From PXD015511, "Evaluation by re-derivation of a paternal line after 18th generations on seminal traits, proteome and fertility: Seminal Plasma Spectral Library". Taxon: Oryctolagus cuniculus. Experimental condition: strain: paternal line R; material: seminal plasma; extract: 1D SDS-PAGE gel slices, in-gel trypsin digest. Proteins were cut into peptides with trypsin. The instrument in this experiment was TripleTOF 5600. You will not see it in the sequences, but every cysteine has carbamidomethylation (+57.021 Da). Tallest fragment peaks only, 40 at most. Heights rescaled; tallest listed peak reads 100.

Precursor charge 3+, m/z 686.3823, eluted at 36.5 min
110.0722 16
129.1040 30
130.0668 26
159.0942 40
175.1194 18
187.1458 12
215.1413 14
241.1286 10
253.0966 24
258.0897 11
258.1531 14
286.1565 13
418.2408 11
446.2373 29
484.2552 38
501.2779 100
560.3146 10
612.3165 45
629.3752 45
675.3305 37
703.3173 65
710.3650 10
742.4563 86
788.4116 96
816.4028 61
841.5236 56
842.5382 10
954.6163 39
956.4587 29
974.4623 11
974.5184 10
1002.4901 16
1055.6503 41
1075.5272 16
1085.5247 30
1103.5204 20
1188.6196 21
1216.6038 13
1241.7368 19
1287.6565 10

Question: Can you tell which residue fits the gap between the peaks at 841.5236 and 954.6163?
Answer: Observed difference: 113.0927. Matching residue: leucine or isoleucine (L/I). Residue mass: 113.0841.

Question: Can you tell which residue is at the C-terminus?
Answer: Arginine (R).

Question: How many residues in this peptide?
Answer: 17 residues long.

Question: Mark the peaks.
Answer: y1 +R = 175.1194, y4 +PTQ = 501.2779, y5 +K = 629.3752, y6 +I = 742.4563, y7 +V = 841.5236, y8 +L = 954.6163, y9 +T = 1055.6503, y10 +W = 1241.7368, b2 +TR = 258.1531, b4 +TS = 446.2373, b6 +PC = 703.3173, b7 +I = 816.4028, b8 +W = 1002.4901, b9 +T = 1103.5204, b10 +L = 1216.6038, y2-NH3 = 286.1565, y4-NH3 = 484.2552, b2-NH3 = 241.1286, b9-H2O = 1085.5247, a4 = 418.2408, a7 = 788.4116, a10 = 1188.6196, int. PC = 258.0897, immonium W = 159.0942

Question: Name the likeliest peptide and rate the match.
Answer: TRTSPCIWTLVIKPTQR (firm)

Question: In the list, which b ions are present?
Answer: b2, b4, b6, b7, b8, b9 and b10.